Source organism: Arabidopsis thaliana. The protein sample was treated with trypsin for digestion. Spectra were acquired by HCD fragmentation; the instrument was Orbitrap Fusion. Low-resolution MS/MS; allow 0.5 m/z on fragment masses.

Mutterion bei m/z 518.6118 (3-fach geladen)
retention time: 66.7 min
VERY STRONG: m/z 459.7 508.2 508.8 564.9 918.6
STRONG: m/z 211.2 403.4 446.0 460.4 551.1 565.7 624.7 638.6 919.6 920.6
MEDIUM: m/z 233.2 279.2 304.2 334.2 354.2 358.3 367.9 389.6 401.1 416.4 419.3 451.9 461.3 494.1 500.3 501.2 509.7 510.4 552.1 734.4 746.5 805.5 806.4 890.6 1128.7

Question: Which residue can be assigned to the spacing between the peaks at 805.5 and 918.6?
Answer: Gap 113.1: leucine or isoleucine (L/I), residue mass 113.1.

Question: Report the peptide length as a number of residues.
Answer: It has 15 residues.

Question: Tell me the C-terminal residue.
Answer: F, phenylalanine.

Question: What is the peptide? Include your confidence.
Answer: GDGGGRPHALPIFLF
Confidence in the match: 0.99

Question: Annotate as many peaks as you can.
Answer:
ion	m/z
y(2)	279.2
b(6)	500.3
b(8)	734.4
b(8)^2	367.9
b(9)	805.5
b(9)^2	403.4
b(10)	918.6
b(10)^2	459.7
b(11)^2	508.2
b(12)	1128.7
b(12)^2	564.9
b(13)^2	638.6
b(10) iso1	919.6

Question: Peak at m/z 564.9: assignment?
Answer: The ion observed at m/z 564.9 is b(12)^2. It represents the first 12 residues (GDGGGRPHALPI), charge 2+.